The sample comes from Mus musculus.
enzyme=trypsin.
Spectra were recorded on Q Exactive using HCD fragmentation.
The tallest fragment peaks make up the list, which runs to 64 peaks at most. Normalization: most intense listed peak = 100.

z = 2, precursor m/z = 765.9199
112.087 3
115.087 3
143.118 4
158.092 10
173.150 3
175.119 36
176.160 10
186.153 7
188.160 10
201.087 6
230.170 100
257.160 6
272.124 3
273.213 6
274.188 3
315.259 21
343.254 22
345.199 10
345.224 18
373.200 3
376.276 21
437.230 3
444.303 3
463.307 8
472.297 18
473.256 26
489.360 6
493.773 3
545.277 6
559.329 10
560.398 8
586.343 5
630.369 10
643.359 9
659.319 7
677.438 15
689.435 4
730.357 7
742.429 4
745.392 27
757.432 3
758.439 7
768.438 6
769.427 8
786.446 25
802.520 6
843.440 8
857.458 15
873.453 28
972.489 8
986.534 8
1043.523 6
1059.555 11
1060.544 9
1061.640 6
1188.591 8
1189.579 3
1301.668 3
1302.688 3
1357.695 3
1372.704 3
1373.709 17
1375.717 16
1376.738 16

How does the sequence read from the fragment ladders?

A precursor at m/z 765.9199 with charge 2+ means a neutral mass of 1529.825 Da.

Take water plus a proton (19.018) as the start and read the y series from the C-terminus:
y1 175.119: +156.101 = R
y2 274.188: +99.069 = V
y3 345.224: +71.036 = A
y(n) 786.446: +441.222 = a gap that this step does not resolve
y(n) 1188.591: +402.145 = a gap that this step does not resolve
From the last y ion to the whole peptide (MH+): 342.24 = L/I with the terminal +229.16

b-ion ladder, read starting at the N-terminus, from a single proton (1.007):
b1 343.254: +342.247 = L/I with the terminal +229.16
b2 472.297: +129.043 = E
b3 559.329: +87.032 = S
b4 630.369: +71.040 = A
b5 745.392: +115.023 = D
b6 873.453: +128.061 = Q
b7 986.534: +113.081 = L/I

Between the cleavages of b 986.534 and y 345.224, by the precursor mass: 200.08 = a gap consistent with A + E

What the steps support is [TMT6plex]-LESADQL<200.08>AVR; they leave the rest open. Each L may be isoleucine.

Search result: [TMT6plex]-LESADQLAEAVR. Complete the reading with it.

AE accounts for the 200.08 gap (calc. 200.080).
Calculated mass 1529.825 Da; observed 1529.825 Da.

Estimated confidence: near certain
Assignments: 175.119 = y1, 274.188 = y2, 345.224 = y3, 786.446 = y7, 1188.591 = y11, 343.254 = b1, 472.297 = b2, 559.329 = b3, 630.369 = b4, 745.392 = b5, 873.453 = b6, 986.534 = b7, 158.092 = y1-NH3, 257.160 = y2-NH3, 768.438 = y7-H2O, 769.427 = y7-NH3, 315.259 = a1, 444.303 = a2, 272.124 = internal AEA, 112.087 = R-NH3 immonium, 230.170 = tag ion